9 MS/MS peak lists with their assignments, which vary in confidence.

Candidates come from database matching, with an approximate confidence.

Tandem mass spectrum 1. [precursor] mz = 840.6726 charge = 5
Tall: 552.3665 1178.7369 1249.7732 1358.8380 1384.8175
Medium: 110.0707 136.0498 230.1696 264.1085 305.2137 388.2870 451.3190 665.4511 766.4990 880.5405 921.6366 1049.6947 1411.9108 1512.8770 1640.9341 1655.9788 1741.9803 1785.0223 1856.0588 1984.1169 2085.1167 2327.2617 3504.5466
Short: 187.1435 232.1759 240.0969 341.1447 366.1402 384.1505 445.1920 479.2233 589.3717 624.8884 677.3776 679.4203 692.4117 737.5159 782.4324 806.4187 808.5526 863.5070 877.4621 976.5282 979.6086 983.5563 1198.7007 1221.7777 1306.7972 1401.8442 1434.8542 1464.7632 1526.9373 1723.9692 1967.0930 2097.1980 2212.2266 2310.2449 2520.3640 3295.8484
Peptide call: (tmtpro)-K(tmtpro)ALQEAH(ox)QQTLDDLQAEEDK(tmtpro)VNTLTK(tmtpro) (moderate)
Interpreted peaks:
110.07  immonium H
305.21  whole tag
445.19  internal-TLDD
451.32  y1
552.37  y2
665.45  y3
677.38  internal-EDK(tmtpro)
737.52  b1
766.50  y4
806.42  internal-EEDK(tmtpro)
808.55  b2
863.51  y5-NH3
880.54  y5
921.64  b3
979.61  y6
983.56  y12-H2O²⁺
1049.69  b4
1178.74  b5
1221.78  a6
1249.77  b6
1384.82  b7-H2O
1411.91  y7
1512.88  b8-H2O
1526.94  y8
1640.93  b9-H2O
1655.98  y9
1741.98  b10-H2O
1785.02  y10
1856.06  y11
1967.09  y12-NH3
1984.12  y12
2085.12  b13-H2O
2097.20  y13
2212.23  y14
2310.24  y15-NH3
2327.26  y15

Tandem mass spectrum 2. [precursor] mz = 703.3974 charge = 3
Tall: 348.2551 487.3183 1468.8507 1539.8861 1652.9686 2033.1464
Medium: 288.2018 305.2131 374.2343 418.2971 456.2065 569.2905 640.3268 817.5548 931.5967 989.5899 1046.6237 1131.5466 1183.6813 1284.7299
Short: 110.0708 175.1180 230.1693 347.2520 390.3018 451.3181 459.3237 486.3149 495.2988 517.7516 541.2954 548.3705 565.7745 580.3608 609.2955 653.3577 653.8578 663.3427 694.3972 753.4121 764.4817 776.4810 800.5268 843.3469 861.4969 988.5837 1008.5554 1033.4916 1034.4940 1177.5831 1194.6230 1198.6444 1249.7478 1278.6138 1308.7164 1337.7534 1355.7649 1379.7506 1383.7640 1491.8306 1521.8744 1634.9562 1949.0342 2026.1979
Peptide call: [+304.2071]-C[+47.9847]LALATHDNPLK[+304.2071]R (low)
Interpreted peaks:
110.07  immonium H
175.12  y1
305.21  whole tag
456.21  b1
541.30  a2
569.29  b2
640.33  b3
753.41  b4
800.53  y4-NH3
817.55  y4
931.60  y5
1046.62  y6
1177.58  b8
1183.68  y7
1284.73  y8
1337.75  y9-H2O
1355.76  y9
1468.85  y10
1521.87  y11-H2O
1539.89  y11
1634.96  y12-H2O
1652.97  y12

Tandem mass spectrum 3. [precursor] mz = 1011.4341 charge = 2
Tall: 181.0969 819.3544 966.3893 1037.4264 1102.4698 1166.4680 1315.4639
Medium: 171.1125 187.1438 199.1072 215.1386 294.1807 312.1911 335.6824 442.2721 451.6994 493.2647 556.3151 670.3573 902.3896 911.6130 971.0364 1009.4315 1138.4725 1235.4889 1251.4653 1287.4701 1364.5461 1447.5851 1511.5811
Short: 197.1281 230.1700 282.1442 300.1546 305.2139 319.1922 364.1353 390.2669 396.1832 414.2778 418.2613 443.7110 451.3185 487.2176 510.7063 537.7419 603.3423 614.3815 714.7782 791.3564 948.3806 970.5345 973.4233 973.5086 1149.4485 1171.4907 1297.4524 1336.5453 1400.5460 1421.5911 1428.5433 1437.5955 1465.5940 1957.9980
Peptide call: [+304.2071]-HNNC[+45.9877]M[+15.9949]AEC[+45.9877]LTPTIY (high)
Interpreted peaks:
171.11  internal-TP-CO
181.10  internal-TP-H2O
187.14  internal-LT-CO
197.13  internal-LT-H2O
199.11  internal-TP
215.14  internal-LT
282.14  internal-TPT-H2O
294.18  internal-LTP-H2O
300.15  internal-TPT
305.21  whole tag
312.19  internal-LTP
364.14  internal-C[+45.9877]LT
414.28  a1
442.27  b1
493.26  y4
556.32  b2
670.36  b3
714.78  b9²⁺
791.36  a4
819.35  b4
902.39  b5-CH4SO
948.38  b5-H2O
966.39  b5
973.42  b6-CH4SO
1009.43  a6
1037.43  b6
1102.47  b7-CH4SO
1138.47  a7
1149.45  b7-NH3
1166.47  b7
1251.47  b8-CH4SO
1287.47  a8
1297.45  b8-H2O
1315.46  b8
1364.55  b9-CH4SO
1400.55  a9
1428.54  b9
1465.59  b10-CH4SO
1511.58  b10-H2O

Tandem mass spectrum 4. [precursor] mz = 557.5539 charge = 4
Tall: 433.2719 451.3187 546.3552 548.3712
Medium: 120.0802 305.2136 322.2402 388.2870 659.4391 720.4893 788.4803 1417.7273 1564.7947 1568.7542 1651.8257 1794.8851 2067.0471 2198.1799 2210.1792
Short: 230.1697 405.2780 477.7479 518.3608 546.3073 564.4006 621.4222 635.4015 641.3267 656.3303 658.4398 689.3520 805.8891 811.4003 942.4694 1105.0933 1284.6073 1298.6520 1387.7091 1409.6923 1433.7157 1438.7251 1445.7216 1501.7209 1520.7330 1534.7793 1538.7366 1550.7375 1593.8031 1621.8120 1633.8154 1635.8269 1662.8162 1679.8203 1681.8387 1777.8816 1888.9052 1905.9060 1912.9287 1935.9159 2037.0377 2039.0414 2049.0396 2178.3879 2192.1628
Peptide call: unknown

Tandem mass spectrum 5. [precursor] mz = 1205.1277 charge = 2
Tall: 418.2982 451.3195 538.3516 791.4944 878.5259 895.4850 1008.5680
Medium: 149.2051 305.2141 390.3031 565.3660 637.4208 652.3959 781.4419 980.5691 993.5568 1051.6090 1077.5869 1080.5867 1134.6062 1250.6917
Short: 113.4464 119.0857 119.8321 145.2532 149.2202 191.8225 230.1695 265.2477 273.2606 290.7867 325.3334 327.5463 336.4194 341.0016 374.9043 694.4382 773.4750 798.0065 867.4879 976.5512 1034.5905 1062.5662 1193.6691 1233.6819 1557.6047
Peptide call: [+304.2071]-IFSENIC[+45.9877]GLSDSPGVSK[+304.2071] isolated at M+2 (high)
Interpreted peaks:
305.21  whole tag
390.30  a1
418.30  b1
451.32  y1
538.35  y2
565.37  b2
637.42  y3
652.40  b3
694.44  y4
781.44  b4
791.49  y5
867.49  a5
878.53  y6
895.49  b5
980.57  a6
993.56  y7
1008.57  b6
1062.57  y8-H2O
1080.59  y8
1193.67  y9
1250.69  y10

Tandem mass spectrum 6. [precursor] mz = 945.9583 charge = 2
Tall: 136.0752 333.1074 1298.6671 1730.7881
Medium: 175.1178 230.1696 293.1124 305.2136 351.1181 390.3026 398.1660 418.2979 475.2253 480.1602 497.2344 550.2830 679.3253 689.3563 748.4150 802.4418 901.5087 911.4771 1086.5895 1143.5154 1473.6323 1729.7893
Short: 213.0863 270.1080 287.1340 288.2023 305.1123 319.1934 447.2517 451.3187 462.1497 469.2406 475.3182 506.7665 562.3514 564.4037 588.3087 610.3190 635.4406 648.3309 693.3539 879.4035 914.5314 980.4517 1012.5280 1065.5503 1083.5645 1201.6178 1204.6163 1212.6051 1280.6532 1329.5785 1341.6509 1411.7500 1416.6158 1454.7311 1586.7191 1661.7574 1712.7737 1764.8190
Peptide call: [+304.2071]-LGSGEYTAEELC[+45.9877]IR (high)
Interpreted peaks:
136.08  immonium Y
175.12  y1
288.20  y2
305.21  whole tag
390.30  a1
418.30  b1
475.32  b2
550.28  y4
562.35  b3
679.33  y5
748.42  b5
879.40  y7
911.48  b6
980.45  y8
1012.53  b7
1065.55  b8-H2O
1083.56  b8
1143.52  y9
1212.61  b9
1329.58  y11
1341.65  b10
1416.62  y12
1454.73  b11
1473.63  y13

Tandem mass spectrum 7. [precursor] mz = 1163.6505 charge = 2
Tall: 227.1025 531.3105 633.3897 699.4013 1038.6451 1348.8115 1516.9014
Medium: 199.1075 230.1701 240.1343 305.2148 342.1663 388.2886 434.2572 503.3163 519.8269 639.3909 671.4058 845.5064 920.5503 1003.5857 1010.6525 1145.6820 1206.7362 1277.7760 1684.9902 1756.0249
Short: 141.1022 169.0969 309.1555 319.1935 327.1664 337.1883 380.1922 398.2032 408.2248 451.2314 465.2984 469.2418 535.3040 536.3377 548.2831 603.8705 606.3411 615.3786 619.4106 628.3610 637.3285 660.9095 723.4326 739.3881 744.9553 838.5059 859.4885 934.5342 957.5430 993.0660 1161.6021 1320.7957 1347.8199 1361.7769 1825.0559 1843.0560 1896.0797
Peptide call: (tmtpro)-ETAK(tmtpro)PAAAPAPAASAAPEP (very high)
Interpreted peaks:
141.10  internal-PA-CO
169.10  internal-PA
227.10  y2-H2O
240.13  internal-PAA
305.21  whole tag
327.17  internal-PAAS
337.19  internal-APAP
342.17  y3
398.20  internal-PAASA
408.22  internal-PAAAP
434.26  b1
469.24  internal-PAASAA
535.30  b2
606.34  b3
723.43  b9²⁺
957.54  b15²⁺
993.07  b16²⁺
1010.65  a4
1038.65  b4
1206.74  b6
1277.78  b7
1348.81  b8
1516.90  b10
1684.99  b12
1756.02  b13
1825.06  b14-H2O
1843.06  b14
1896.08  b15-H2O

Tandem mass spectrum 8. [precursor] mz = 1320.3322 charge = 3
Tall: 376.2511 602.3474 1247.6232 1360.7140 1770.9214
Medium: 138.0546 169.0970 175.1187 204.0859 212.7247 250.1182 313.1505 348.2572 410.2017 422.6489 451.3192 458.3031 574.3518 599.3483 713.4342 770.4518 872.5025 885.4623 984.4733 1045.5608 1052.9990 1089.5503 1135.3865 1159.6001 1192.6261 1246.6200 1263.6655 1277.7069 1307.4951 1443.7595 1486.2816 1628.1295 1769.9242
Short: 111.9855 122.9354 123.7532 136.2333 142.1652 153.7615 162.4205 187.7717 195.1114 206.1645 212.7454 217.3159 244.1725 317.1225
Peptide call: (tmtpro)-APEPGSTGSASPVGSTPSTGSAPPTNPAFSSTGPASGLLR isolated at M+2 (high)
Interpreted peaks:
169.10  internal-AP
175.12  y1
195.11  internal-PP
313.15  internal-PTN
348.26  a1
376.25  b1
410.20  internal-PPTN
458.30  y4
574.35  a3
599.35  y6-NH3
602.35  b3
713.43  y7
770.45  y8
885.46  y18²⁺
1045.56  y11
1159.60  b10
1192.63  y12
1246.62  b11
1247.62  b11 isotope
1263.67  y13
1360.71  y14
1769.92  y18
1770.92  y18 isotope

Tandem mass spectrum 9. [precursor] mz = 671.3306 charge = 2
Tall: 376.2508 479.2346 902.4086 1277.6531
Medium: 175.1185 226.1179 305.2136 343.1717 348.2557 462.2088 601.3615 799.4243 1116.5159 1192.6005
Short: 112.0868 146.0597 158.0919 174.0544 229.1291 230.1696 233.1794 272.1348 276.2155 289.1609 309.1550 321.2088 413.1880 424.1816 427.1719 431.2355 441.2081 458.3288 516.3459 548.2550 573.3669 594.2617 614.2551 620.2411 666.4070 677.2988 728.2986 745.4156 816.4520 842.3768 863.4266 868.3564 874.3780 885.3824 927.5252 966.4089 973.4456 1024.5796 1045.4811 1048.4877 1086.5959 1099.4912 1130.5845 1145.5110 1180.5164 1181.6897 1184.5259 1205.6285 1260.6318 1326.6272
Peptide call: (tmtpro)-APQM(ox)DW(kyn)NR (high)
Interpreted peaks:
112.09  immonium R-NH3
158.09  y1-NH3
175.12  y1
272.13  y2-NH3
289.16  y2
305.21  whole tag
348.26  a1
376.25  b1
462.21  y3-NH3
479.23  y3
573.37  a3
594.26  y4
601.36  b3
677.30  y5-CH4SO
799.42  b5-CH4SO
863.43  b5
902.41  y7-CH4SO
966.41  y7

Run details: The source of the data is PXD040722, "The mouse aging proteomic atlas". The sample derives from Mus musculus. Cleaved with trypsin. The spectra were recorded on Orbitrap Fusion Lumos.